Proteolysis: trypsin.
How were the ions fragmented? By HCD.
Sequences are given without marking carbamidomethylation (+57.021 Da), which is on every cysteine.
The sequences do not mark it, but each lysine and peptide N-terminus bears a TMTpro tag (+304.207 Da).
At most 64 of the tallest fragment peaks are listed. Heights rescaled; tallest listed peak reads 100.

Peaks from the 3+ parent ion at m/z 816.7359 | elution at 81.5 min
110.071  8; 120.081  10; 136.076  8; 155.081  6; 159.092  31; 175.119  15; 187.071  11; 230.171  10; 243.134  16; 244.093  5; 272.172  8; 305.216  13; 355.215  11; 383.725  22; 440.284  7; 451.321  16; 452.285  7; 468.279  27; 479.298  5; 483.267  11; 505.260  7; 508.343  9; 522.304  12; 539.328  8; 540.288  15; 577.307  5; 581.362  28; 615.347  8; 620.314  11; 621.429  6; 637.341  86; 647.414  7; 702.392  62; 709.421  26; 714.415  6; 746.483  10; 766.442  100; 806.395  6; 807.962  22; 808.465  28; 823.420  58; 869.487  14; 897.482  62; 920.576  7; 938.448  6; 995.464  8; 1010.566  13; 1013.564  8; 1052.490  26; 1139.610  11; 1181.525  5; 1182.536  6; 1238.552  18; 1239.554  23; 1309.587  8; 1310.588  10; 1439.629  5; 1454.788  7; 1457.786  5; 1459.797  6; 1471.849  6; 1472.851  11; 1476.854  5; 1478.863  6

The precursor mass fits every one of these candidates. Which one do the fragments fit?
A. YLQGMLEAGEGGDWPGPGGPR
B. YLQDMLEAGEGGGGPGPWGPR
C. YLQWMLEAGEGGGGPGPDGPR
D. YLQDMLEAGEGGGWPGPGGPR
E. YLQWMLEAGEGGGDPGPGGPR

The answer is A. Matching b and y ions: 19 for A, 6 for B, 8 for C, 9 for D and 11 for E.

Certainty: secure, 99%
Peak labels: 175.12 [y1+], 272.17 [y2+], 483.27 [y5+], 540.29 [y6+], 637.34 [y7+], 823.42 [y8+], 938.45 [y9+], 995.46 [y10+], 1052.49 [y11+], 1181.53 [y12+], 1238.55 [y13+], 1309.59 [y14+], 468.28 [b1+], 581.36 [b2+], 709.42 [b3+], 766.44 [b4+], 897.48 [b5+], 1010.57 [b6+], 1139.61 [b7+], 620.31 [y7-NH3+], 806.40 [y8-NH3+], 440.28 [a1+], 869.49 [a5+], 155.08 [internal-PG], 187.07 [internal-GE], 243.13 [internal-LE], 244.09 [internal-GEG], 136.08 [imm Y], 159.09 [imm W], 305.22 [tag ion], 1182.54 [y12+ 13C], 1239.55 [y13+ 13C], 1310.59 [y14+ 13C]